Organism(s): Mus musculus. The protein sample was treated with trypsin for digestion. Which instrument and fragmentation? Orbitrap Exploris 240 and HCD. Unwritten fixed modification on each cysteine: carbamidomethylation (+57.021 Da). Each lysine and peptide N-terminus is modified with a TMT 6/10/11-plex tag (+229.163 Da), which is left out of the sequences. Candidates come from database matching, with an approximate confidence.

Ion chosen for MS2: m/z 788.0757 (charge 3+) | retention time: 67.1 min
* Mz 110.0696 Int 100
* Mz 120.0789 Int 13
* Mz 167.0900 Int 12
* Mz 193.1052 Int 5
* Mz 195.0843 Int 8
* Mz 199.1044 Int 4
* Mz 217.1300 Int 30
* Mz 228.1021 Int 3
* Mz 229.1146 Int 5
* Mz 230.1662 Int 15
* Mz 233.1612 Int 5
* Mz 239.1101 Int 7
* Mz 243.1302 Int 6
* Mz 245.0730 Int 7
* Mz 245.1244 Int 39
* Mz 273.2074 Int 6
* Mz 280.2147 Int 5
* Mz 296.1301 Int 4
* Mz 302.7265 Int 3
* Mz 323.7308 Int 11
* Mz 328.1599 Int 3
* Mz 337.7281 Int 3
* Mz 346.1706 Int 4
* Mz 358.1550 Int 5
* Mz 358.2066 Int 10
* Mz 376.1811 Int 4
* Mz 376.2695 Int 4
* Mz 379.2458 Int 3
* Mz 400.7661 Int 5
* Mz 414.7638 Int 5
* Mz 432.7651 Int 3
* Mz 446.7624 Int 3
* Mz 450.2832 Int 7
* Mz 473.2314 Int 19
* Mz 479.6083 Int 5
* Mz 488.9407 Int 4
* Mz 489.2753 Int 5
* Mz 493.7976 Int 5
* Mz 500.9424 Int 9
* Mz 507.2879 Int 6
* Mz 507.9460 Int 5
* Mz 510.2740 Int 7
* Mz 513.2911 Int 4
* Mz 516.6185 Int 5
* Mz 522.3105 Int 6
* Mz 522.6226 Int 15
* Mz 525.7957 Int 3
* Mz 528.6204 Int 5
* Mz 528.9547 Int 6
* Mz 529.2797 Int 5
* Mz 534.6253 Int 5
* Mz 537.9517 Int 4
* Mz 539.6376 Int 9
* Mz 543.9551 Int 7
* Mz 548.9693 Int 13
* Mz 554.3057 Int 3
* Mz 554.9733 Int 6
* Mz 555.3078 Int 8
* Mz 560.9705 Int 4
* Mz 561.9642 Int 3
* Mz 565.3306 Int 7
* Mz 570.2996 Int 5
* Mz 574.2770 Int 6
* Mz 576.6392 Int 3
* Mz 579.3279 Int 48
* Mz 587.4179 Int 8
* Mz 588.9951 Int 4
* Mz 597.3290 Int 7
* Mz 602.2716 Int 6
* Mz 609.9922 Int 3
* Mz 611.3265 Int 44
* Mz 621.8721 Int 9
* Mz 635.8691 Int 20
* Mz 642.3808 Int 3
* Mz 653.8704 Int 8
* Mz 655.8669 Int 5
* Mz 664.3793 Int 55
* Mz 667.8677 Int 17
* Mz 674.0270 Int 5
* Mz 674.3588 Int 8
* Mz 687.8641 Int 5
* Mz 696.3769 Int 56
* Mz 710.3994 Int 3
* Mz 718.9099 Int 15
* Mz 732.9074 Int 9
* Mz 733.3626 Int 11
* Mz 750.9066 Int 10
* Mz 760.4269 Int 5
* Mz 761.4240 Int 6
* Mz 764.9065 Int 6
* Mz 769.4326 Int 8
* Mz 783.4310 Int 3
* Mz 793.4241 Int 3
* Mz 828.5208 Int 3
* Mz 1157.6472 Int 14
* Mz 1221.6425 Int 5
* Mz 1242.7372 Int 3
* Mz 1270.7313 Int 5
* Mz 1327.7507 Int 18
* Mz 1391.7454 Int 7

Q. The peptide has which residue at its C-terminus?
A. Leucine or isoleucine, symbol L/I.

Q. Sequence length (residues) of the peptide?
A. It contains 18 residues.

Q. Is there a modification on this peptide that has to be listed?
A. Yes, it bears oxidation on M3.

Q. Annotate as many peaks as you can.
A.
* 733.3626 = y_6
* 587.4179 = b_1 +K
* 337.7281 = b_2²⁺ +S
* 446.7624 = b_4²⁺ +M(ox)A
* 525.7957 = b_6²⁺ +AS
* 554.3057 = b_7²⁺ +G
* 1221.6425 = b_8 +N
* 611.3265 = b_8²⁺
* 667.8677 = b_9²⁺ +L
* 1391.7454 = b_10 +G
* 696.3769 = b_10²⁺
* 764.9065 = b_11²⁺ +H
* 243.1302 = y_2-H2O
* 358.1550 = y_3-H2O
* 828.5208 = b_4-CH4SO
* 1157.6472 = b_8-CH4SO
* 1270.7313 = b_9-CH4SO
* 1327.7507 = b_10-CH4SO
* 687.8641 = b_10-NH3²⁺
* 296.1301 = internal-GHT
* 328.1599 = internal-TPF-H2O
* 346.1706 = internal-TPF
* 358.2066 = internal-PFL
* 376.1811 = internal-FLD
* 473.2314 = internal-PFLD
* 602.2716 = internal-PFLDE
* 110.0696 = H immonium
* 120.0789 = F immonium
* 230.1662 = tag ion

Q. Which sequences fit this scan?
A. KSM(ox)AASGNLGHTPFLDEL
Chance of being right: 0.99

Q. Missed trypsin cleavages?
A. Missed cleavage count: 1; located after K1.

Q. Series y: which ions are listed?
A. y6.